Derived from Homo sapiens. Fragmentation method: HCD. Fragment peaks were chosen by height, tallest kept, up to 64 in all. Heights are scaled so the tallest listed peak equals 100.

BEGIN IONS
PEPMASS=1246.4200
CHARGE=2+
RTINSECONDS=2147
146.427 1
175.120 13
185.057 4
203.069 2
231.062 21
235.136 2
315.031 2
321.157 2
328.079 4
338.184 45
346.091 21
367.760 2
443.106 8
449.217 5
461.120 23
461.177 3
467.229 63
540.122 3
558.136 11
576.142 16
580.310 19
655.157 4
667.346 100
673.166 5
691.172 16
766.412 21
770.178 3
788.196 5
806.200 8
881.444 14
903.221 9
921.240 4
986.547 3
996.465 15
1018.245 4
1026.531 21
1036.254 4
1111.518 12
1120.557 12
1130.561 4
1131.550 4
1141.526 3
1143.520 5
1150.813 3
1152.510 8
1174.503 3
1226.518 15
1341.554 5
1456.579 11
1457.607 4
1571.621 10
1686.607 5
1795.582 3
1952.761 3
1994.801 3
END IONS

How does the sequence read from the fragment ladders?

For precursor m/z 1246.4200 and charge 2+: neutral mass 2490.825 Da.

Here is the y series, read from the C-terminus and starting from water plus a proton (19.018):
y1 175.120: +156.102 = R
y2 338.184: +163.064 = Y
y3 467.229: +129.045 = E
y4 580.310: +113.081 = L/I
y5 667.346: +87.036 = S
y6 766.412: +99.066 = V
y7 881.444: +115.032 = D
y8 996.465: +115.021 = D
y10 1226.518: +230.053 = possibly D + D
y11 1341.554: +115.036 = D
y12 1456.579: +115.025 = D
y13 1571.621: +115.042 = D
From the last y ion up to MH+: 920.21 = a gap, left open

Starting from a proton (1.007), the b series reads from the N-terminus:
b2 231.062: +230.055 = possibly D + D
b3 346.091: +115.029 = D
b4 461.120: +115.029 = D
b5 576.142: +115.022 = D
b6 691.172: +115.030 = D
b7 806.200: +115.028 = D
b8 921.240: +115.040 = D
b9 1036.254: +115.014 = D

Together the steps give <gap 230.055>DDDDDDDDD<gap 230.053>DDVSLEYR, with each open stretch written as its mass. Read L as L or I.

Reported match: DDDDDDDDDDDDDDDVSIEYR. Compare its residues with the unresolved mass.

Gap 230.055 -> DD (230.054)
Gap 230.053 -> DD (230.054)
Peptide mass: 2490.806 Da (calculated).

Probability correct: 0.99
Ions assigned:
175.120 y1+
203.069 a2+
231.062 b2+
321.157 y2-NH3+
328.079 b3-H2O+
338.184 y2+
346.091 b3+
443.106 b4-H2O+
449.217 y3-H2O+
461.120 b4+
467.229 y3+
558.136 b5-H2O+
576.142 b5+
580.310 y4+
667.346 y5+
673.166 b6-H2O+
691.172 b6+
766.412 y6+
788.196 b7-H2O+
806.200 b7+
881.444 y7+
903.221 b8-H2O+
921.240 b8+
996.465 y8+
1018.245 b9-H2O+
1036.254 b9+
1226.518 y10+
1341.554 y11+
1456.579 y12+
1571.621 y13+
1686.607 y14+